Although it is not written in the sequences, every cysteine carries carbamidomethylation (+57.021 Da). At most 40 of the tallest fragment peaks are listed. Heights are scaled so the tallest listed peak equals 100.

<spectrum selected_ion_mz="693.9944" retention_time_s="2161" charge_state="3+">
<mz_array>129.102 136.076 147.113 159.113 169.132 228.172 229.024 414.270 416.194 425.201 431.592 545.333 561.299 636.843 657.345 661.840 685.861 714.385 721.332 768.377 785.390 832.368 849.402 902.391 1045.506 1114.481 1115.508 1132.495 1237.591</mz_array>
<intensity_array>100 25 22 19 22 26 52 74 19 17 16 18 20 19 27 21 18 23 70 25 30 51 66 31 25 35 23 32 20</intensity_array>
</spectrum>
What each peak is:
129.102	y1-H2O
414.270	y4
721.332	y6
849.402	y7
832.368	y7-NH3
1114.481	b10-H2O
1132.495	b10
228.172	b2
714.385	b6
147.113	y1
561.299	y5
159.113	y3^2
425.201	y7^2
Candidate: VKTEQQESDSVQCM(ox)PVAK, firm
PTMs: oxidation on M14; Calculated monoisotopic mass: 2078.9613 Da; From protein: Nucleus accumbens-associated protein 1 (NACC1, Q96RE7); Location: 166-183; Taxon: Homo sapiens; Measured neutral mass: 2078.961 Da; Residues whose order the peaks leave open: V1-K2, T3-Q6, E7-S10, V16-A17

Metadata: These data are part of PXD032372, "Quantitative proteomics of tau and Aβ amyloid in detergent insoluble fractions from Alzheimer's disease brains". Derived from Homo sapiens. Peptides were generated by digestion with trypsin. MS2 spectra: HCD, acquired on Orbitrap Eclipse.